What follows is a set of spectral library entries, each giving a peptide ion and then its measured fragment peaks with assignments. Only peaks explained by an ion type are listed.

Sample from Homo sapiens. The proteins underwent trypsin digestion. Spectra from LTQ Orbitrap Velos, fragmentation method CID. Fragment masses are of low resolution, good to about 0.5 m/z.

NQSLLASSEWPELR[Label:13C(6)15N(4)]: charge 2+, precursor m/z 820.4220
```text
298.2 11 [y2]
425.3 12 [b4-H2O]
524.3 100 [y4]
525.2 28 [y4 13C]
610.3 11 [b6-NH3]
710.4 67 [y5]
711.4 29 [y5 13C]
839.4 26 [y6]
840.4 11 [y6 13C]
926.4 50 [y7]
927.4 17 [y7 13C]
930.2 15 [b9]
1013.4 53 [y8]
1014.4 38 [y8 13C]
1084.4 52 [y9]
1085.4 38 [y9 13C]
1098.4 14 [b10-H2O]
1099.3 18 [b10-NH3]
1116.5 31 [b10]
1197.5 27 [y10]
1198.6 21 [y10 13C]
1310.6 12 [y11]
1397.5 23 [y12]
1398.6 14 [y12 13C]
```
Match probability: 99%